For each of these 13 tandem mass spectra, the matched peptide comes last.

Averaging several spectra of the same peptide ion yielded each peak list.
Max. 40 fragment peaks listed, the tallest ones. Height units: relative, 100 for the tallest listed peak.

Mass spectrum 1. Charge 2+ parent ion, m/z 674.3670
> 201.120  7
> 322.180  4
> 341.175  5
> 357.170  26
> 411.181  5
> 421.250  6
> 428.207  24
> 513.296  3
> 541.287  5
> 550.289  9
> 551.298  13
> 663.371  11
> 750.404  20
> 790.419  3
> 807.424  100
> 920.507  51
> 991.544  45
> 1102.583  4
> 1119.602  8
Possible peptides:
* DLQALGSLEVFR | 99%
Calculated mass: 1346.7194 Da
Assignments:
> 201.120  7 (a2)
> 322.180  4 (y2)
> 341.175  5 (n/a)
> 357.170  26 (b3)
> 411.181  5 (b4-NH3)
> 421.250  6 (y3)
> 428.207  24 (b4)
> 513.296  3 (a5)
> 541.287  5 (b5)
> 550.289  9 (y4)
> 551.298  13 (y10-H2O²⁺)
> 663.371  11 (y5)
> 750.404  20 (y6)
> 790.419  3 (n/a)
> 807.424  100 (y7)
> 920.507  51 (y8)
> 991.544  45 (y9)
> 1102.583  4 (y10-NH3)
> 1119.602  8 (y10)

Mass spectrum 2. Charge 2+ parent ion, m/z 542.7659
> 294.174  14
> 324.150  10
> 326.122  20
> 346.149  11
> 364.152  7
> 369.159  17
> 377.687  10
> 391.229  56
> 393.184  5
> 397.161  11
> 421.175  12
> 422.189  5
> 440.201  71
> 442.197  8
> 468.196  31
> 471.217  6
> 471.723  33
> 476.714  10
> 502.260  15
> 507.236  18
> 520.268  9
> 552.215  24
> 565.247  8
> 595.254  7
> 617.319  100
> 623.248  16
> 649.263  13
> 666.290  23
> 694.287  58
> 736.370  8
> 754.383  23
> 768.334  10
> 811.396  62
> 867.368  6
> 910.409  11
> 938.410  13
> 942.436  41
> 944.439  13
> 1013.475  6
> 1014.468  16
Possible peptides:
* AAMGHPEPFK | 99%
Calculated mass: 1083.5172 Da
Assignments:
> 294.174  14 (y2)
> 324.150  10 (int PEP)
> 326.122  20 (int MGH)
> 346.149  11 (int HPE-H2O)
> 364.152  7 (int HPE)
> 369.159  17 (n/a)
> 377.687  10 (y6²⁺)
> 391.229  56 (y3)
> 393.184  5 (n/a)
> 397.161  11 (int AMGH)
> 421.175  12 (int GHPE)
> 422.189  5 (n/a)
> 440.201  71 (a5)
> 442.197  8 (n/a)
> 468.196  31 (b5)
> 471.217  6 (int PEPF)
> 471.723  33 (y8²⁺)
> 476.714  10 (n/a)
> 502.260  15 (y4-H2O)
> 507.236  18 (y9²⁺)
> 520.268  9 (y4)
> 552.215  24 (n/a)
> 565.247  8 (b6)
> 595.254  7 (n/a)
> 617.319  100 (y5)
> 623.248  16 (n/a)
> 649.263  13 (n/a)
> 666.290  23 (a7)
> 694.287  58 (b7)
> 736.370  8 (y6-H2O)
> 754.383  23 (y6)
> 768.334  10 (n/a)
> 811.396  62 (y7)
> 867.368  6 (n/a)
> 910.409  11 (a9)
> 938.410  13 (b9)
> 942.436  41 (y8)
> 944.439  13 (n/a)
> 1013.475  6 (y9)
> 1014.468  16 (n/a)

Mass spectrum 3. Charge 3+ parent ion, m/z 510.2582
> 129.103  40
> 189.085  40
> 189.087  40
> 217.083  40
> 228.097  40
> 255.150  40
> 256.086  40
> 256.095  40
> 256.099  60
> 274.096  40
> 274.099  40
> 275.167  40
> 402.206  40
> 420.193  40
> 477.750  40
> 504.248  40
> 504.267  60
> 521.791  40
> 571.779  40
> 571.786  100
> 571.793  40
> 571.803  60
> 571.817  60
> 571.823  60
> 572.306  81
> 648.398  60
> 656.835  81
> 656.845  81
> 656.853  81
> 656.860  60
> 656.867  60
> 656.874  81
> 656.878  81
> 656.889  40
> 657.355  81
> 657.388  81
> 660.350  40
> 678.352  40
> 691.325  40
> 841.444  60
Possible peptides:
* DTGITSLHDQSVQK | 90%
Calculated mass: 1527.7529 Da
Assignments:
> 129.103  40 (y1-H2O)
> 189.085  40 (n/a)
> 189.087  40 (a2)
> 217.083  40 (b2)
> 228.097  40 (n/a)
> 255.150  40 (n/a)
> 256.086  40 (n/a)
> 256.095  40 (b3-H2O)
> 256.099  60 (n/a)
> 274.096  40 (n/a)
> 274.099  40 (b3)
> 275.167  40 (y2)
> 402.206  40 (n/a)
> 420.193  40 (n/a)
> 477.750  40 (y8²⁺)
> 504.248  40 (p-H2O³⁺)
> 504.267  60 (n/a)
> 521.791  40 (n/a)
> 571.779  40 (n/a)
> 571.786  100 (n/a)
> 571.793  40 (y10²⁺)
> 571.803  60 (n/a)
> 571.817  60 (n/a)
> 571.823  60 (n/a)
> 572.306  81 (y5-NH3)
> 648.398  60 (n/a)
> 656.835  81 (n/a)
> 656.845  81 (y12²⁺)
> 656.853  81 (n/a)
> 656.860  60 (n/a)
> 656.867  60 (n/a)
> 656.874  81 (n/a)
> 656.878  81 (n/a)
> 656.889  40 (n/a)
> 657.355  81 (n/a)
> 657.388  81 (n/a)
> 660.350  40 (n/a)
> 678.352  40 (n/a)
> 691.325  40 (n/a)
> 841.444  60 (y7)

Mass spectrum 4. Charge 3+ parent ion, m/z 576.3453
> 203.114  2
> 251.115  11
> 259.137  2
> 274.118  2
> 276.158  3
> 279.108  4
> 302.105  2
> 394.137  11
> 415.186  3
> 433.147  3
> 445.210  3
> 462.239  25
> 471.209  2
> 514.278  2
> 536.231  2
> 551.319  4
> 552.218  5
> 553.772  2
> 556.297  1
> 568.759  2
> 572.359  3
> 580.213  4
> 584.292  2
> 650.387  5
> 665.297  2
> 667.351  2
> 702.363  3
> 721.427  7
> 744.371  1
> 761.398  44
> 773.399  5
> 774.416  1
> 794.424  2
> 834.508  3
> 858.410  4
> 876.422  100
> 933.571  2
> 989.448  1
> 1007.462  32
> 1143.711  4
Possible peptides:
* DQLNIPLVLAVGPLHK | 90%
Calculated mass: 1726.0141 Da
Assignments:
> 203.114  2 (n/a)
> 251.115  11 (n/a)
> 259.137  2 (n/a)
> 274.118  2 (n/a)
> 276.158  3 (y5²⁺)
> 279.108  4 (n/a)
> 302.105  2 (n/a)
> 394.137  11 (n/a)
> 415.186  3 (n/a)
> 433.147  3 (n/a)
> 445.210  3 (n/a)
> 462.239  25 (n/a)
> 471.209  2 (b4)
> 514.278  2 (n/a)
> 536.231  2 (n/a)
> 551.319  4 (y5)
> 552.218  5 (n/a)
> 553.772  2 (n/a)
> 556.297  1 (a5)
> 568.759  2 (n/a)
> 572.359  3 (y11²⁺)
> 580.213  4 (n/a)
> 584.292  2 (b5)
> 650.387  5 (y6)
> 665.297  2 (n/a)
> 667.351  2 (n/a)
> 702.363  3 (n/a)
> 721.427  7 (y7)
> 744.371  1 (n/a)
> 761.398  44 (n/a)
> 773.399  5 (n/a)
> 774.416  1 (n/a)
> 794.424  2 (b7)
> 834.508  3 (y8)
> 858.410  4 (n/a)
> 876.422  100 (n/a)
> 933.571  2 (y9)
> 989.448  1 (n/a)
> 1007.462  32 (n/a)
> 1143.711  4 (y11)

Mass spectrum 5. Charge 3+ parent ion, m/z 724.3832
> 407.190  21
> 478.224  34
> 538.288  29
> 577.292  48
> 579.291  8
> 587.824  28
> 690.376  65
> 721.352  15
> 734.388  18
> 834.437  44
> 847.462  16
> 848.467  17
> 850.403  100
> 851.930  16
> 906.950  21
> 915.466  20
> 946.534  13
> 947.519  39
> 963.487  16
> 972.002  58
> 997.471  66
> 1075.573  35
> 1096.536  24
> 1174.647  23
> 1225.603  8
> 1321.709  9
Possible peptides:
* DIIQNHLLQVFC[+57.0215]LVAMEK | 99%
Calculated mass: 2170.1279 Da
Assignments:
> 407.190  21 (y3)
> 478.224  34 (y4)
> 538.288  29 (b9²⁺)
> 577.292  48 (y5)
> 579.291  8 (n/a)
> 587.824  28 (b10²⁺)
> 690.376  65 (y6)
> 721.352  15 (b6)
> 734.388  18 (n/a)
> 834.437  44 (b7)
> 847.462  16 (n/a)
> 848.467  17 (n/a)
> 850.403  100 (y7)
> 851.930  16 (n/a)
> 906.950  21 (y15-NH3²⁺)
> 915.466  20 (y15²⁺)
> 946.534  13 (n/a)
> 947.519  39 (b8)
> 963.487  16 (y16-NH3²⁺)
> 972.002  58 (y16²⁺)
> 997.471  66 (y8)
> 1075.573  35 (b9)
> 1096.536  24 (y9)
> 1174.647  23 (b10)
> 1225.603  8 (n/a)
> 1321.709  9 (b11)

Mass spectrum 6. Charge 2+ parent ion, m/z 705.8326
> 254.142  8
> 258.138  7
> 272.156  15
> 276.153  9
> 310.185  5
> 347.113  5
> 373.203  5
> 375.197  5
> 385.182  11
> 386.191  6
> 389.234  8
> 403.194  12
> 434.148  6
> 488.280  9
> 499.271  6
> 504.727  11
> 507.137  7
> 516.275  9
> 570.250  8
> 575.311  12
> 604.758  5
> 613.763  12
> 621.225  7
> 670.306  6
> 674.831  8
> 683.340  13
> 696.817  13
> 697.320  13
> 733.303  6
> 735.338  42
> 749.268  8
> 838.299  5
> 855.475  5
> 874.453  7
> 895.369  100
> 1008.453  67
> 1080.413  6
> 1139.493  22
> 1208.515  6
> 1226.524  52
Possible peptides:
* ALSMLC[+57.0215]C[+57.0215]WIEK | 99%
Calculated mass: 1409.6506 Da
Assignments:
> 254.142  8 (b3-H2O)
> 258.138  7 (y2-H2O)
> 272.156  15 (b3)
> 276.153  9 (y2)
> 310.185  5 (n/a)
> 347.113  5 (int C[+57.0215]W)
> 373.203  5 (n/a)
> 375.197  5 (a4)
> 385.182  11 (b4-H2O)
> 386.191  6 (b4-H2O iso1)
> 389.234  8 (y3)
> 403.194  12 (b4)
> 434.148  6 (int LC[+57.0215]C[+57.0215])
> 488.280  9 (a5)
> 499.271  6 (n/a)
> 504.727  11 (y7²⁺)
> 507.137  7 (int C[+57.0215]C[+57.0215]W)
> 516.275  9 (b5)
> 570.250  8 (y8²⁺)
> 575.311  12 (y4)
> 604.758  5 (y9-H2O²⁺)
> 613.763  12 (y9²⁺)
> 621.225  7 (n/a)
> 670.306  6 (y10²⁺)
> 674.831  8 (n/a)
> 683.340  13 (n/a)
> 696.817  13 (p-H2O²⁺)
> 697.320  13 (p-NH3²⁺)
> 733.303  6 (n/a)
> 735.338  42 (y5)
> 749.268  8 (n/a)
> 838.299  5 (n/a)
> 855.475  5 (n/a)
> 874.453  7 (n/a)
> 895.369  100 (y6)
> 1008.453  67 (y7)
> 1080.413  6 (n/a)
> 1139.493  22 (y8)
> 1208.515  6 (y9-H2O)
> 1226.524  52 (y9)

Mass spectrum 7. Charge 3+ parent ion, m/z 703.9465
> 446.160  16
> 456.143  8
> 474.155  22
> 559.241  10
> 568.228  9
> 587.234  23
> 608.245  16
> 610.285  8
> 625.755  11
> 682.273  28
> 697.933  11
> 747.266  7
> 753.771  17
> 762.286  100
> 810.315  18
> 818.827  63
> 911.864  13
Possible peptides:
* DGDWLC[+57.0215]NNC[+57.0215]NNHNYASR | 90%
Calculated mass: 2108.8177 Da
Assignments:
> 446.160  16 (a4)
> 456.143  8 (b4-H2O)
> 474.155  22 (b4)
> 559.241  10 (a5)
> 568.228  9 (y9²⁺)
> 587.234  23 (b5)
> 608.245  16 (y14³⁺)
> 610.285  8 (y5)
> 625.755  11 (n/a)
> 682.273  28 (y11²⁺)
> 697.933  11 (p-H2O³⁺)
> 747.266  7 (b6)
> 753.771  17 (y12-NH3²⁺)
> 762.286  100 (y12²⁺)
> 810.315  18 (y13-NH3²⁺)
> 818.827  63 (y13²⁺)
> 911.864  13 (y14²⁺)

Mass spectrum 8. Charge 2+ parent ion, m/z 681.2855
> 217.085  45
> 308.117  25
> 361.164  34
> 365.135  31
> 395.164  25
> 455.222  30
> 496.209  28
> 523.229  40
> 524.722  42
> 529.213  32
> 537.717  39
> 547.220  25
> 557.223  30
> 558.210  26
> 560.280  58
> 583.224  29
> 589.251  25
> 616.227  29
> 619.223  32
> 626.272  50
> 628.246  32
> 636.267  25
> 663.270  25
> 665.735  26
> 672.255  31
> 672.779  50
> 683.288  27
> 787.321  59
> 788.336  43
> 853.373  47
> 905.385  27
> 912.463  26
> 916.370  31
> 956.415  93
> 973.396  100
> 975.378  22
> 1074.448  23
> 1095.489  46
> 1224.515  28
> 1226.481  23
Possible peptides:
* ASETGEYTM[+15.9949]SNR | 90%
Calculated mass: 1360.5565 Da
Assignments:
> 217.085  45 (n/a)
> 308.117  25 (n/a)
> 361.164  34 (n/a)
> 365.135  31 (n/a)
> 395.164  25 (n/a)
> 455.222  30 (n/a)
> 496.209  28 (n/a)
> 523.229  40 (y4)
> 524.722  42 (n/a)
> 529.213  32 (y9-NH3²⁺)
> 537.717  39 (y9²⁺)
> 547.220  25 (n/a)
> 557.223  30 (b6-H2O)
> 558.210  26 (n/a)
> 560.280  58 (y5-CH4SO)
> 583.224  29 (n/a)
> 589.251  25 (n/a)
> 616.227  29 (n/a)
> 619.223  32 (n/a)
> 626.272  50 (n/a)
> 628.246  32 (n/a)
> 636.267  25 (n/a)
> 663.270  25 (n/a)
> 665.735  26 (n/a)
> 672.255  31 (p-H2O²⁺)
> 672.779  50 (p-NH3²⁺)
> 683.288  27 (n/a)
> 787.321  59 (y6)
> 788.336  43 (y6 iso1)
> 853.373  47 (n/a)
> 905.385  27 (n/a)
> 912.463  26 (n/a)
> 916.370  31 (y7)
> 956.415  93 (y8-NH3)
> 973.396  100 (y8)
> 975.378  22 (n/a)
> 1074.448  23 (y9)
> 1095.489  46 (n/a)
> 1224.515  28 (n/a)
> 1226.481  23 (n/a)

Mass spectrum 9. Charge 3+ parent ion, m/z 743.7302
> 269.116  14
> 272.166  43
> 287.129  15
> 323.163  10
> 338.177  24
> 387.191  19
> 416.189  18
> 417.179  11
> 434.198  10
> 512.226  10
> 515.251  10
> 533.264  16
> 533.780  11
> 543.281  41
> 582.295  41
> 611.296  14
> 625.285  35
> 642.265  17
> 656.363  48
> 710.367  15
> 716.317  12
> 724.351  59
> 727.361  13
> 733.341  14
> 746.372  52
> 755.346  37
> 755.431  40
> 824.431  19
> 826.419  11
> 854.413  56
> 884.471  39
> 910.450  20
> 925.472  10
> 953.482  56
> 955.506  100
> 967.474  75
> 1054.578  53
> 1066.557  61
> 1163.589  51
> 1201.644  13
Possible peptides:
* DKPDADIVVLPVGSVVTADYR | 99%
Calculated mass: 2228.1689 Da
Assignments:
> 269.116  14 (n/a)
> 272.166  43 (n/a)
> 287.129  15 (n/a)
> 323.163  10 (b3-H2O)
> 338.177  24 (y2)
> 387.191  19 (n/a)
> 416.189  18 (n/a)
> 417.179  11 (n/a)
> 434.198  10 (n/a)
> 512.226  10 (int PDADI)
> 515.251  10 (n/a)
> 533.264  16 (n/a)
> 533.780  11 (b10²⁺)
> 543.281  41 (n/a)
> 582.295  41 (y11²⁺)
> 611.296  14 (int PDADIV)
> 625.285  35 (y5)
> 642.265  17 (b6)
> 656.363  48 (n/a)
> 710.367  15 (n/a)
> 716.317  12 (n/a)
> 724.351  59 (y6)
> 727.361  13 (a7)
> 733.341  14 (n/a)
> 746.372  52 (n/a)
> 755.346  37 (b7)
> 755.431  40 (n/a)
> 824.431  19 (n/a)
> 826.419  11 (a8)
> 854.413  56 (b8)
> 884.471  39 (n/a)
> 910.450  20 (y8)
> 925.472  10 (a9)
> 953.482  56 (b9)
> 955.506  100 (n/a)
> 967.474  75 (y9)
> 1054.578  53 (n/a)
> 1066.557  61 (b10)
> 1163.589  51 (n/a)
> 1201.644  13 (n/a)

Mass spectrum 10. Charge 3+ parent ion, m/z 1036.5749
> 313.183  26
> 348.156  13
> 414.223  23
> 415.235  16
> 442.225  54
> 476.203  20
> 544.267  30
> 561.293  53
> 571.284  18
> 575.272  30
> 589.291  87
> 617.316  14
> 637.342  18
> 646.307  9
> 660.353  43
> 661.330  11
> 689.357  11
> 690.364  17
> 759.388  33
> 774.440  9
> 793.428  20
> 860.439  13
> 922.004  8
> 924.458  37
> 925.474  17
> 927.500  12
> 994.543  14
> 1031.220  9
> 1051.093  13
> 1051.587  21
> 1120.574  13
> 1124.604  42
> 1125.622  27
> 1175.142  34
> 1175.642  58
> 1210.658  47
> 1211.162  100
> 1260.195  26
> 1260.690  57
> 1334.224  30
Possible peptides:
* AGIAEFVATFLFLYITILTVMGVSKSTSK | 90%
Calculated mass: 3106.7028 Da
Assignments:
> 313.183  26 (b4)
> 348.156  13 (int AEF)
> 414.223  23 (a5)
> 415.235  16 (n/a)
> 442.225  54 (b5)
> 476.203  20 (n/a)
> 544.267  30 (n/a)
> 561.293  53 (a6)
> 571.284  18 (b6-H2O)
> 575.272  30 (n/a)
> 589.291  87 (b6)
> 617.316  14 (n/a)
> 637.342  18 (y6)
> 646.307  9 (n/a)
> 660.353  43 (n/a)
> 661.330  11 (n/a)
> 689.357  11 (n/a)
> 690.364  17 (n/a)
> 759.388  33 (b8)
> 774.440  9 (y15-NH3²⁺)
> 793.428  20 (y8)
> 860.439  13 (b9)
> 922.004  8 (n/a)
> 924.458  37 (y9)
> 925.474  17 (y9 iso1)
> 927.500  12 (n/a)
> 994.543  14 (y18²⁺)
> 1031.220  9 (n/a)
> 1051.093  13 (y19²⁺)
> 1051.587  21 (y19²⁺ iso1)
> 1120.574  13 (b11)
> 1124.604  42 (n/a)
> 1125.622  27 (n/a)
> 1175.142  34 (y21²⁺)
> 1175.642  58 (y21²⁺ iso1)
> 1210.658  47 (y22²⁺)
> 1211.162  100 (y22²⁺ iso1)
> 1260.195  26 (y23²⁺)
> 1260.690  57 (y23²⁺ iso1)
> 1334.224  30 (n/a)

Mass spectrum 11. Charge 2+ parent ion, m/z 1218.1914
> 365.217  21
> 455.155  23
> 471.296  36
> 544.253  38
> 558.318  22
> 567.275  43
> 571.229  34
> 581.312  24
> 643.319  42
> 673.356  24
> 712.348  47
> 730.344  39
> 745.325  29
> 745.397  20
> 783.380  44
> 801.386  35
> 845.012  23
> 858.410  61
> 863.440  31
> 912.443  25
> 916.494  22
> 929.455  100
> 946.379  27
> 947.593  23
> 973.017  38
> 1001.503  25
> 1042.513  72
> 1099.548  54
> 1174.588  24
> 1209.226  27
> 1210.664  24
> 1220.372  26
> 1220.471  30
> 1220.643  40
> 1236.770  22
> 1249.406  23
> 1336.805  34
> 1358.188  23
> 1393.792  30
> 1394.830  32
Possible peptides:
* DSEVIVSAGAIGTPQLLLLSGIGPK | 90%
Calculated mass: 2434.3683 Da
Assignments:
> 365.217  21 (n/a)
> 455.155  23 (n/a)
> 471.296  36 (n/a)
> 544.253  38 (b5)
> 558.318  22 (y6)
> 567.275  43 (n/a)
> 571.229  34 (n/a)
> 581.312  24 (n/a)
> 643.319  42 (b6)
> 673.356  24 (n/a)
> 712.348  47 (b7-H2O)
> 730.344  39 (b7)
> 745.325  29 (n/a)
> 745.397  20 (n/a)
> 783.380  44 (b8-H2O)
> 801.386  35 (b8)
> 845.012  23 (n/a)
> 858.410  61 (b9)
> 863.440  31 (n/a)
> 912.443  25 (n/a)
> 916.494  22 (n/a)
> 929.455  100 (b10)
> 946.379  27 (n/a)
> 947.593  23 (n/a)
> 973.017  38 (n/a)
> 1001.503  25 (n/a)
> 1042.513  72 (b11)
> 1099.548  54 (b12)
> 1174.588  24 (n/a)
> 1209.226  27 (n/a)
> 1210.664  24 (n/a)
> 1220.372  26 (n/a)
> 1220.471  30 (n/a)
> 1220.643  40 (n/a)
> 1236.770  22 (n/a)
> 1249.406  23 (n/a)
> 1336.805  34 (y13)
> 1358.188  23 (n/a)
> 1393.792  30 (n/a)
> 1394.830  32 (n/a)

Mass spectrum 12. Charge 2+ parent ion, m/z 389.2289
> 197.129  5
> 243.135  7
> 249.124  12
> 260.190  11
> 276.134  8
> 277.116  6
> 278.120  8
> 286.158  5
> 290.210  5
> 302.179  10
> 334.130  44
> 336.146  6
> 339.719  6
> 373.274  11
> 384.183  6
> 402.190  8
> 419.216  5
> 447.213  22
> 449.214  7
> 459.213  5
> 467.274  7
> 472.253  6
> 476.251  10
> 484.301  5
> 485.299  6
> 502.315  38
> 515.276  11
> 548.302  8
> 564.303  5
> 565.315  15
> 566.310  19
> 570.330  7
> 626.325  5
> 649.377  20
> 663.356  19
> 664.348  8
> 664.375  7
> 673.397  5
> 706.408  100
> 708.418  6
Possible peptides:
* AGFEILK | 99%
Calculated mass: 776.4432 Da
Assignments:
> 197.129  5 (n/a)
> 243.135  7 (n/a)
> 249.124  12 (n/a)
> 260.190  11 (y2)
> 276.134  8 (b3)
> 277.116  6 (n/a)
> 278.120  8 (n/a)
> 286.158  5 (n/a)
> 290.210  5 (n/a)
> 302.179  10 (n/a)
> 334.130  44 (int GFE)
> 336.146  6 (n/a)
> 339.719  6 (n/a)
> 373.274  11 (y3)
> 384.183  6 (n/a)
> 402.190  8 (n/a)
> 419.216  5 (n/a)
> 447.213  22 (int GFEI)
> 449.214  7 (n/a)
> 459.213  5 (n/a)
> 467.274  7 (n/a)
> 472.253  6 (n/a)
> 476.251  10 (n/a)
> 484.301  5 (y4-H2O)
> 485.299  6 (y4-NH3)
> 502.315  38 (y4)
> 515.276  11 (n/a)
> 548.302  8 (n/a)
> 564.303  5 (n/a)
> 565.315  15 (n/a)
> 566.310  19 (n/a)
> 570.330  7 (n/a)
> 626.325  5 (n/a)
> 649.377  20 (y5)
> 663.356  19 (n/a)
> 664.348  8 (n/a)
> 664.375  7 (n/a)
> 673.397  5 (n/a)
> 706.408  100 (y6)
> 708.418  6 (n/a)

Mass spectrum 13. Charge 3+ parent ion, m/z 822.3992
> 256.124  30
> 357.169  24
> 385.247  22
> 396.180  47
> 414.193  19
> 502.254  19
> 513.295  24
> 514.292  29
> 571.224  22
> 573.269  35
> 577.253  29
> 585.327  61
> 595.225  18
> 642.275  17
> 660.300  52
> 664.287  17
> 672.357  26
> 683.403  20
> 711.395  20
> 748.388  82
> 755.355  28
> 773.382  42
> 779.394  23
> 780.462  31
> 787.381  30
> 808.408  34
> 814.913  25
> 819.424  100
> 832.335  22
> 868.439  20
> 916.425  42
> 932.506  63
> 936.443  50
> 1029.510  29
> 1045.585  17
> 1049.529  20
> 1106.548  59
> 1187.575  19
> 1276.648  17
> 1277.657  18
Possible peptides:
* [+42.0106]-AAATGYSDAPTDEQLLAYAELPR | 99%
Calculated mass: 2464.1758 Da
Assignments:
> 256.124  30 (b3)
> 357.169  24 (b4)
> 385.247  22 (y3)
> 396.180  47 (b5-H2O)
> 414.193  19 (b5)
> 502.254  19 (n/a)
> 513.295  24 (n/a)
> 514.292  29 (y4)
> 571.224  22 (int PTDEQ)
> 573.269  35 (n/a)
> 577.253  29 (b6)
> 585.327  61 (y5)
> 595.225  18 (n/a)
> 642.275  17 (n/a)
> 660.300  52 (n/a)
> 664.287  17 (b7)
> 672.357  26 (n/a)
> 683.403  20 (n/a)
> 711.395  20 (n/a)
> 748.388  82 (y6)
> 755.355  28 (n/a)
> 773.382  42 (n/a)
> 779.394  23 (n/a)
> 780.462  31 (n/a)
> 787.381  30 (n/a)
> 808.408  34 (y14²⁺)
> 814.913  25 (n/a)
> 819.424  100 (y7)
> 832.335  22 (b9-H2O)
> 868.439  20 (n/a)
> 916.425  42 (n/a)
> 932.506  63 (y8)
> 936.443  50 (y17-NH3²⁺)
> 1029.510  29 (n/a)
> 1045.585  17 (y9)
> 1049.529  20 (n/a)
> 1106.548  59 (n/a)
> 1187.575  19 (n/a)
> 1276.648  17 (n/a)
> 1277.657  18 (n/a)

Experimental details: Species of origin: Zea mays. Precursors were fragmented using CID.